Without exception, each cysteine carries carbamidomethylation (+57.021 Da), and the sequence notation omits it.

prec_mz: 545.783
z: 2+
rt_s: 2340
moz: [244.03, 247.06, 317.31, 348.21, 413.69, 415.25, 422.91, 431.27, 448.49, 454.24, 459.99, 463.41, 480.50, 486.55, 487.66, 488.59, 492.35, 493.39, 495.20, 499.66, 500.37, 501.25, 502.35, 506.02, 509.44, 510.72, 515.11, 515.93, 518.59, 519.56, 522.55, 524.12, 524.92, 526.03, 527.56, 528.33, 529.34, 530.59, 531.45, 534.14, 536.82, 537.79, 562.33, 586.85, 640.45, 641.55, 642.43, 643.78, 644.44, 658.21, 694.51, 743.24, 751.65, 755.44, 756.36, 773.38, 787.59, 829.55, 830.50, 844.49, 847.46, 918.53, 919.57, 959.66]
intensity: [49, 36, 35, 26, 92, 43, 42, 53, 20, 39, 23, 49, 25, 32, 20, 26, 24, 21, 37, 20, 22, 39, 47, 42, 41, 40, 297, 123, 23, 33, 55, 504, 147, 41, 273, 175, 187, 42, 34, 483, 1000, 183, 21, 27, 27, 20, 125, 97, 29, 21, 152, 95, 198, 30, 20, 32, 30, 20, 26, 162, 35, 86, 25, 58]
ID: MDTTINK[Carbamyl]PK (confidence 0.90)
Mods: carbamylation on K7 | Molecular formula: C45H79N13O16S | Intensity explained: 28% | Bonds covered: 6 of 8 | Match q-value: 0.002 | Source protein: Chaperone protein HtpG (htpG, P46208) | Taxon: Bacillus subtilis | Neutral mass: 1089.551 Da
Peak identities: 247.06 b2 | 348.21 b3 | 415.25 y3 | 529.34 y4 | 536.82 prec-18^2 | 562.33 b5 | 642.43 y5 | 658.21 b6-18 | 844.49 y7 | 847.46 b7

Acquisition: Taxonomy: Bacillus subtilis subsp. subtilis str. 168. Sample details: strain: 168 trp+; material: cells; extract: Lys-C digest; method: LTQ Orbitrap Elite, CID. MS2 fragmentation method: CID. Fragment tolerance: 0.5 m/z.